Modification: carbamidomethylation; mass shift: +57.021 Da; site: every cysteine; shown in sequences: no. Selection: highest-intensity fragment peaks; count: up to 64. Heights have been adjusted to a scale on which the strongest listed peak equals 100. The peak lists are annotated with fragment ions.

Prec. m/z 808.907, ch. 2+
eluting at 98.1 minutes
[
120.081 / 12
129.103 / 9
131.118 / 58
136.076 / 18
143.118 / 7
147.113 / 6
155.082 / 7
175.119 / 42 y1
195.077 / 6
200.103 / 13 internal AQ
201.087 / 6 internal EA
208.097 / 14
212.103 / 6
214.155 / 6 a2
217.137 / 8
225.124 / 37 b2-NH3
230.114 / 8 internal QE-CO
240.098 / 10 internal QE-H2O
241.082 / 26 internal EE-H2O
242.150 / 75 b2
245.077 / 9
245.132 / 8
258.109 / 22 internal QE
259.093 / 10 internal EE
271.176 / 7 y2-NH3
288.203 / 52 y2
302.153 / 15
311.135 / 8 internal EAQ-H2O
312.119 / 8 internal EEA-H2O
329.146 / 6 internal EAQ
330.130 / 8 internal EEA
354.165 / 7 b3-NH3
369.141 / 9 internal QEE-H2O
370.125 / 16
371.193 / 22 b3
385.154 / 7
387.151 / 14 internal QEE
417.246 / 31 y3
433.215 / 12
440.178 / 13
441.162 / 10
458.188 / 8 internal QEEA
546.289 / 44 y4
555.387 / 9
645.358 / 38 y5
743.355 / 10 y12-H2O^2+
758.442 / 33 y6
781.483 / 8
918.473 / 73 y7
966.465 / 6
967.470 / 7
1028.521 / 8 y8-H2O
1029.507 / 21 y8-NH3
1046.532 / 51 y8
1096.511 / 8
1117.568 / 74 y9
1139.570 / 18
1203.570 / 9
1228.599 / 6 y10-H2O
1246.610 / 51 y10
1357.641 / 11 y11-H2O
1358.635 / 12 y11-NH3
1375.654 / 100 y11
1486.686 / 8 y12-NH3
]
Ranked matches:
1. IQEEAQCLVEELR, 0.99
Mods: only the fixed ones
Chemical formula: C67H113N19O25S
Bond coverage: 11 of 12
Organism: Mus musculus
Residues the ladder does not order: I1-Q2

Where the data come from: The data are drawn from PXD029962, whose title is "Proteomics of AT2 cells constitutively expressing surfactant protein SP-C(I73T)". Species sampled: Mus musculus. The sample: strain: C57BL/6J; material: isolated lung alveolar type 2 cells; genotype: wild type (WT/CreERT). Cleaved with trypsin. Note that the data were acquired on Q Exactive HF with HCD fragmentation.